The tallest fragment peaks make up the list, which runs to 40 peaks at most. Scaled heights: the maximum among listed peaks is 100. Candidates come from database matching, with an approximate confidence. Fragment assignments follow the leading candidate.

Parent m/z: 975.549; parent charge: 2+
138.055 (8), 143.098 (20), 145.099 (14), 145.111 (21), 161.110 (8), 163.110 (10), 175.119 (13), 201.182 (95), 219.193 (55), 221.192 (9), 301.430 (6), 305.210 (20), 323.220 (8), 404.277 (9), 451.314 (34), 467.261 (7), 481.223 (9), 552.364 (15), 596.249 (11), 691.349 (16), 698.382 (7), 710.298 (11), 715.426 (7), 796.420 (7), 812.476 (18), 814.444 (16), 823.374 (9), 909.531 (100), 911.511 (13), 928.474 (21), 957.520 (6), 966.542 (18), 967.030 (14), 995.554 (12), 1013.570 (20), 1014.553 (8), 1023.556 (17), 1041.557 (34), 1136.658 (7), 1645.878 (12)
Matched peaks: 451.314 [y1]; 552.364 [y2]; 715.426 [y3]; 812.476 [y4]; 909.531 [y5]; 1136.658 [y7]; 928.474 [b5]; 1041.557 [b6]; 796.420 [b4-H2O]; 1023.556 [b6-H2O]; 691.349 [b9-NH3^2]; 1013.570 [a6]; 966.542 [prec-H2O^2]; 967.030 [prec-NH3^2]; 305.210 [cleaved tag]
Match: EHK[+304.2054]DNLPPYTK[+304.2054]
Chance of being right: 99%
Explained intensity: 47%
Bond coverage: 7 of 10
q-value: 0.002
Observed mass: 1949.083 Da

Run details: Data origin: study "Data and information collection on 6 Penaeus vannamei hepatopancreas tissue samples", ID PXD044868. The biological source of the sample is Penaeus vannamei. Sample details: material: hepatopancreas; treatment: white spot syndrome virus infection; time: 12 h post infection. Proteins were proteolysed with trypsin. Analysis was carried out on Q Exactive HF.